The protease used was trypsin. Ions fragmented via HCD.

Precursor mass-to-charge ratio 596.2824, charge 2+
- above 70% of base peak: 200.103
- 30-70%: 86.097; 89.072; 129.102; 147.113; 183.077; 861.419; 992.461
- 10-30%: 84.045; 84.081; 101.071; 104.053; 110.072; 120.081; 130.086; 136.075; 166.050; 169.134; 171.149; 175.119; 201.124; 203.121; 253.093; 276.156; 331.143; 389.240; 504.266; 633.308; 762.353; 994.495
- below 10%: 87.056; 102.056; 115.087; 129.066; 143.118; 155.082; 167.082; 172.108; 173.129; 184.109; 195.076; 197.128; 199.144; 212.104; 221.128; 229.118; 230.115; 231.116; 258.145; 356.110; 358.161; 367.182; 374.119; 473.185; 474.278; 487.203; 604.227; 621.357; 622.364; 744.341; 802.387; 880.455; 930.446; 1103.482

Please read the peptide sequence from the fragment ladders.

The precursor has m/z 596.2824 and charge 2+, which gives a neutral mass of 1190.550 Da.

We read the y series from the C-terminus, starting from water plus a proton (19.018):
y1 147.113: +128.095 = K
y2 276.156: +129.043 = E
y3 389.240: +113.084 = L/I
y4 504.266: +115.026 = D
y5 633.308: +129.042 = E
y6 762.353: +129.045 = tentatively E
y7 861.419: +99.066 = V
y8 992.461: +131.042 = M
Going from the last y ion to the whole peptide (MH+): 199.10 = a gap that may be A + Q (this step gives no order)

b series, reading in from the N-terminus, initial value a proton (1.007):
b2 200.103: +199.096 = a gap that may be A + Q (this step gives no order)
b3 331.143: +131.040 = M

The steps fix [gap 199.096]MV[gap 129.045]EDLEK, where a mass stands for residues that they leave open. L is written for L/I.

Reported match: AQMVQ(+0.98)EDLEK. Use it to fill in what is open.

199.096 Da is AQ, whose residues add up to 199.096.
129.045 Da is Q(+0.98), whose residues add up to 129.043.
The whole peptide comes to 1190.549 Da, against 1190.550 measured.

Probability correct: 99%
Assigned peaks: Imm-E-H2O at 84.05, Imm-K-NH3 at 84.08, Imm-L/I at 86.10, Imm-Q at 101.07, Imm-E at 102.06, Imm-M at 104.05, y1-H2O at 129.10, y1-NH3 at 130.09, y1 at 147.11, a2 at 172.11, b2-NH3 at 183.08, b2 at 200.10, VQ(+0.98)-CO internal at 201.12, MV-CO internal at 203.12, VQ(+0.98) internal at 229.12, MV internal at 231.12, y2-H2O at 258.15, y2 at 276.16, b3 at 331.14, Q(+0.98)ED-H2O internal at 356.11, VQ(+0.98)E internal at 358.16, Q(+0.98)ED internal at 374.12, y3 at 389.24, VQ(+0.98)ED internal at 473.19, Q(+0.98)EDL internal at 487.20, y4 at 504.27, y5 at 633.31, y6-H2O at 744.34, y6 at 762.35, y7 at 861.42, y8 at 992.46